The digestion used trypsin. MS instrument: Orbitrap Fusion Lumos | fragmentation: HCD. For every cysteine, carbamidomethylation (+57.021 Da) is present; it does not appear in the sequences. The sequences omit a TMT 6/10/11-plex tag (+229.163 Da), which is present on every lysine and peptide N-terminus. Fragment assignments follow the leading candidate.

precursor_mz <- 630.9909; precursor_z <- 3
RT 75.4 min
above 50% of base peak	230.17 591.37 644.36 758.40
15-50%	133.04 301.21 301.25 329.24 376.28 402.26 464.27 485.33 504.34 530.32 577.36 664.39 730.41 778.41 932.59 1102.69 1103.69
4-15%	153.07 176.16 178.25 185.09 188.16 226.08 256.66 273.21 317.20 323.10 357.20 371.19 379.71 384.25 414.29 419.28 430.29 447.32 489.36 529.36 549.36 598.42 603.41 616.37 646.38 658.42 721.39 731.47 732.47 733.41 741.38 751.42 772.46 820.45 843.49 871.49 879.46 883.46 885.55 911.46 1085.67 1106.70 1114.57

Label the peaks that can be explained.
[(133.04, "imm C(cam)"), (230.17, "cleaved tag"), (317.20, "b(1)"), (376.28, "y(1)"), (430.29, "y(2)-NH3"), (447.32, "y(2)"), (464.27, "b(2)"), (504.34, "y(3)"), (549.36, "a(3)"), (577.36, "b(3)"), (646.38, "b(4)-H2O"), (664.39, "b(4)"), (721.39, "y(5)"), (733.41, "b(5)-H2O"), (751.42, "b(5)"), (778.41, "y(6)"), (879.46, "y(7)"), (883.46, "a(6)"), (911.46, "b(6)")]

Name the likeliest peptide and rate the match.
SFLSSCTTGGCGAK
ID confidence: confident

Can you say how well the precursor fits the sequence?
The calculated m/z equals 630.9866; accordingly, the error equals +6.7 ppm.